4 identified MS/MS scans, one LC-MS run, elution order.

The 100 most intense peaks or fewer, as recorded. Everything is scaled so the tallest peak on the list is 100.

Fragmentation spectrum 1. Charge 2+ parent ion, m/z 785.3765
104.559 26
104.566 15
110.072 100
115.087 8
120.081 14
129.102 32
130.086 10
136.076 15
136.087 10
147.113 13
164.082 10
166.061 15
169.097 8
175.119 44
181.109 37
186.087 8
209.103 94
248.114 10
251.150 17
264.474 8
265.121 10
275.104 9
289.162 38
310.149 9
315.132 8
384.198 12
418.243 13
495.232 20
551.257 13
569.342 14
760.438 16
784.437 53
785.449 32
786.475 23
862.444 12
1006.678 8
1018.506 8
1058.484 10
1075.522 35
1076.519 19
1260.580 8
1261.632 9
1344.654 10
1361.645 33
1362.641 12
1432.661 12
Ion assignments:
y1	175.119
y2	289.162
y4	551.257
y9	1075.522
y12	1361.645
b2	209.103
b3	310.149
b5	495.232
y9-NH3	1058.484
a2	181.109
int PA	169.097
int GQ	186.087
imm(H)	110.072
imm(F)	120.081
y9 13C	1076.519
y12 13C	1362.641
Best match: HATGQPAQIDFDNR
ID confidence: 99%
Matched intensity: 52%; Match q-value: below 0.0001; Protein: tRNA 2-selenouridine synthase (selU, Q7WE96)

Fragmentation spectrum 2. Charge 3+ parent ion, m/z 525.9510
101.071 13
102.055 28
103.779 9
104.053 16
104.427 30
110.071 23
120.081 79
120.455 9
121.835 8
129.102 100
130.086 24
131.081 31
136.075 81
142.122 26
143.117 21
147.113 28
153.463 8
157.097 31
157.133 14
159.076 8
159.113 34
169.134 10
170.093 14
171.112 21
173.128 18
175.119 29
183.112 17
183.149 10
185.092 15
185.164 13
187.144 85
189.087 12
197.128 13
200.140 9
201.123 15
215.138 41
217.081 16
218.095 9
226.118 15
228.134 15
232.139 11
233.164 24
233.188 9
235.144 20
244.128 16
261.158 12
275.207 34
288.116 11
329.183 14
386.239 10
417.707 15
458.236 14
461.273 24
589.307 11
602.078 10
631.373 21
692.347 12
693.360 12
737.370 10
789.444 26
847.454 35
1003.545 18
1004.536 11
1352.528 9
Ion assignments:
y1	147.113
y2	275.207
y4	461.273
y6	631.373
y8	847.454
y10	1003.545
b2	215.138
y1-H2O	129.102
y1-NH3	130.086
b2-H2O	197.128
a2	187.144
int GVS-H2O	226.118
int GVS	244.128
int SEA	288.116
int TLN	329.183
imm(E)	102.055
imm(M)	104.053
Best match: ITLNMGVSEAVADKK
ID confidence: 99%
Matched intensity: 38%; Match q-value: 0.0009; Protein: Large ribosomal subunit protein uL5 (rplE, Q7WRB1)

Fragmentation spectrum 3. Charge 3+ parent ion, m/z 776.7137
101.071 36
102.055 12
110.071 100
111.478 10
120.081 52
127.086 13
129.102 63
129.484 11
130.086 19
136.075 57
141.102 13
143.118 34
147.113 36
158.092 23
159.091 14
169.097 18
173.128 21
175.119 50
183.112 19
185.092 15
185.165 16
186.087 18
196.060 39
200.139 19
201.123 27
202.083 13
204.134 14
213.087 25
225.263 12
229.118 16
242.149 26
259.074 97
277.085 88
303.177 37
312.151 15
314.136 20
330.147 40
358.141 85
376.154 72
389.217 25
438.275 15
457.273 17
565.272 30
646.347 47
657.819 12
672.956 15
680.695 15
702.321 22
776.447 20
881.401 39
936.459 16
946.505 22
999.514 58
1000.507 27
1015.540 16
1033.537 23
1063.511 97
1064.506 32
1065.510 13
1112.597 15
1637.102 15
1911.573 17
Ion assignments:
y1	175.119
y3	303.177
y5	565.272
b2	169.097
y1-NH3	158.092
b9-CH4SO	936.459
a2	141.102
int AGG	186.087
int GGS	202.083
int VAA	242.149
imm(H)	110.071
imm(F)	120.081
Best match: APM[Oxidation]M[Oxidation]SIHTVAAGGGSILHFDGAR
ID confidence: 90%
Matched intensity: 21%; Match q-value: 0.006; Protein: Hydantoinase B/oxoprolinase (L490_2794, A0ABR4RJK1)

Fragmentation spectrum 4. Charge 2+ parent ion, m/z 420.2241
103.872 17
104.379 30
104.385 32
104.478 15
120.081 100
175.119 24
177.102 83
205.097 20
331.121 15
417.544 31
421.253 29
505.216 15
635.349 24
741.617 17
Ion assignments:
y1	175.119
y5	635.349
b2	205.097
a2	177.102
imm(F)	120.081
Best match: GFVDVFR
ID confidence: 85%
Matched intensity: 55%; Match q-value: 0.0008; Protein: Exodeoxyribonuclease III (xth_2, A0ABR4RL69)

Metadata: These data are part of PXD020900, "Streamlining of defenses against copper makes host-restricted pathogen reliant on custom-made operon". Sample from Bordetella bronchiseptica. The study examines how Bordetella species cope with copper excess. Bacteria grown in Stainer-Scholte medium with or without 2 mM CuSO4 were analysed by shotgun proteomics of soluble and insoluble fractions to find copper-induced proteins. Sample conditions: material: cells; medium: Stainer-Scholte medium. The enzyme used for digestion was trypsin. Instrument used: Q Exactive.